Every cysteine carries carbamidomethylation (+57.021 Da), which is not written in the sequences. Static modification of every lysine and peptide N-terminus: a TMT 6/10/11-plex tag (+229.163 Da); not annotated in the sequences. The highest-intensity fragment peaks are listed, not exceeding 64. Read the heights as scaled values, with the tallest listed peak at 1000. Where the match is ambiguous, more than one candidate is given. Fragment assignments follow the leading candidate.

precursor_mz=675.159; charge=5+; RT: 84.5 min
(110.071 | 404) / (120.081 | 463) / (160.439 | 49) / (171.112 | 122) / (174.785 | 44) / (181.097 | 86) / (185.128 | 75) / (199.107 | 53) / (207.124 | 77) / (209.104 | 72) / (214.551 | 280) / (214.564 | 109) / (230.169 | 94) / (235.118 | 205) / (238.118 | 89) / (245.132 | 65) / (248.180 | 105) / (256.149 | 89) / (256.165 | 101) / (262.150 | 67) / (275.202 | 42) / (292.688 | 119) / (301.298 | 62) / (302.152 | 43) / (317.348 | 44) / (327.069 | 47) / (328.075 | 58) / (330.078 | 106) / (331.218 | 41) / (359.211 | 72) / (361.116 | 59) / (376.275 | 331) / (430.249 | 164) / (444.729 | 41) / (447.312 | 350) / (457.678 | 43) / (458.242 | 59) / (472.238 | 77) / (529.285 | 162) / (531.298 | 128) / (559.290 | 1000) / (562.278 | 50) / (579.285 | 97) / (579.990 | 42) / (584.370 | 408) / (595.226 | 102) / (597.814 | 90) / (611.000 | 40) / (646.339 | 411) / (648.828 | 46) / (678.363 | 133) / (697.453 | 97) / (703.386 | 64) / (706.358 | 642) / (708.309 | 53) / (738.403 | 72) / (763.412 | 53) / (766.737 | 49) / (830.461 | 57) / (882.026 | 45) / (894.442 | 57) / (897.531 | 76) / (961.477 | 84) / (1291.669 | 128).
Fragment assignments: 376.275 y(1); 447.312 y(2); 584.370 y(3); 292.688 y(3)^2; 697.453 y(4); 897.531 y(6); 529.285 y(7)^2; 597.814 y(8)^2; 1291.669 y(9); 646.339 y(9)^2; 738.403 y(11)^2; 830.461 y(13)^2; 766.737 y(18)^3; 359.211 b(1); 430.249 b(2); 559.290 b(3); 706.358 b(4); 961.477 b(7); 331.218 a(1); 531.298 a(3); 678.363 a(4); 171.112 int(GI); 181.097 int(PT-H2O); 185.128 int(AI); 199.107 int(PT); 207.124 int(PH-CO); 209.104 int(HA); 235.118 int(PH); 245.132 int(IM); 256.165 int(AIA); 302.152 int(GIM); 361.116 int(CEA); 595.226 int(PHCEA); 708.309 int(PHCEAI); 110.071 imm. H; 120.081 imm. F; 230.169 cleaved tag
Hits:
* EAEFPTGIMLEQHAIAIPHCEAIHAK (0.99)
Modifications: only the fixed ones
Calculated monoisotopic mass: 3370.7572 Da
Matched intensity: 78%
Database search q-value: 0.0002
Observed mass: 3370.759 Da
Order taken from the database: P5-G7, M9-H13, A14-I15, A16-I17, E21-A22

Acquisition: Proteins were subjected to digestion with trypsin.